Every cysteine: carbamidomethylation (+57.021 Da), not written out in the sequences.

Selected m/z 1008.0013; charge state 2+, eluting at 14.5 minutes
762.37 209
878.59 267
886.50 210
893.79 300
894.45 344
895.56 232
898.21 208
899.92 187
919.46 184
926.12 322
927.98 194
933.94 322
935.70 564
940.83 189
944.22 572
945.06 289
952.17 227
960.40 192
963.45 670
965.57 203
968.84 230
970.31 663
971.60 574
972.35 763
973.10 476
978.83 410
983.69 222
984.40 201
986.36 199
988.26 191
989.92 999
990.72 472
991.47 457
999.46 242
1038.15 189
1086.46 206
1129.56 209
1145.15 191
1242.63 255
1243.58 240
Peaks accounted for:
  1242.63 y11
  944.22 y17(2+)
  886.50 y8 or b8
  1129.56 y10 or b10
  1243.58 y11 M+1
Best candidate: KGCQPSDIENPRGSQTIK (90%)
Modifications: only the fixed ones; Elemental formula: C82H139N27O30S; Error: -1.1 ppm; Backbone bonds with an ion: 2 of 17; Source protein: Integrin beta-1 (Itgb1, P09055); Residues: 73-90; Organism: Mus musculus; Order taken from the database: G2-D7, I8-K18

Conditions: The sample was sourced from Mus musculus. The sample: material: pulmonary artery smooth muscle cells; treatment: hypoxia. Proteins were subjected to digestion with trypsin. The instrument was Orbitrap Fusion ETD. Fragment masses are of low resolution, good to about 0.5 m/z.